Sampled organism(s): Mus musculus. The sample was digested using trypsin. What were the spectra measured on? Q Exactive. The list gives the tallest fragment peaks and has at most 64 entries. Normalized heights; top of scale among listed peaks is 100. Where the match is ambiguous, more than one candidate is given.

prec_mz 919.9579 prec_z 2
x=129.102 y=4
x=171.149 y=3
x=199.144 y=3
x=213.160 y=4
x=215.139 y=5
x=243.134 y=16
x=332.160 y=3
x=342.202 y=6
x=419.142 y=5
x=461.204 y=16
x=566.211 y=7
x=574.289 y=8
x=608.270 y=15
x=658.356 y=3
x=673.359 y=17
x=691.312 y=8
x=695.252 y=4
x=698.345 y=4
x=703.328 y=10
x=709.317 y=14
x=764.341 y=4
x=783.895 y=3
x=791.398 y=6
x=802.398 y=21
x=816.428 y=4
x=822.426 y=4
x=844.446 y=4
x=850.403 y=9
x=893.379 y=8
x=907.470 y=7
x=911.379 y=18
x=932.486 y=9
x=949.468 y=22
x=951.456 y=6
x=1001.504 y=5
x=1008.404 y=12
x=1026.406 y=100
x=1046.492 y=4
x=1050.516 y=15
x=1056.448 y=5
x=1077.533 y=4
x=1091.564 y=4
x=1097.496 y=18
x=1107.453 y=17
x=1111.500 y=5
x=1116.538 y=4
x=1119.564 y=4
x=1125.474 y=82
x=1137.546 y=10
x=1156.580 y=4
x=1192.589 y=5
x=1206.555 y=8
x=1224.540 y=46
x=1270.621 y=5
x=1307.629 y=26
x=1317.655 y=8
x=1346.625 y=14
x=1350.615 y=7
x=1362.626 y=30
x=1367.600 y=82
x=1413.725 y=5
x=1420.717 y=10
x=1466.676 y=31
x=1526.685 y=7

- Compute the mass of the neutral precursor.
  1837.901 Da, i.e. (m/z − 1.00728) × 2.

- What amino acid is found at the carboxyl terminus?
  G = glycine.

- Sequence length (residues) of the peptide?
  Residue count: 17.

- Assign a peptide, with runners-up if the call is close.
  LEVPAYEFTSDDVVVVG
P(correct): 99%
Alternatives: none found

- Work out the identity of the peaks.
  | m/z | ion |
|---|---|
| 215.139 | a2 |
| 243.134 | b2 |
| 332.160 | PAY internal |
| 342.202 | b3 |
| 419.142 | TSDD internal |
| 461.204 | PAYE internal |
| 608.270 | PAYEF internal |
| 673.359 | b6 |
| 709.317 | PAYEFT internal |
| 802.398 | b7 |
| 949.468 | b8 |
| 1050.516 | b9 |
| 1137.546 | b10 |
| 1367.600 | b12 |
| 1466.676 | b13 |

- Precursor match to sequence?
  Theoretical m/z = 919.9566, thus error = +1.5 ppm.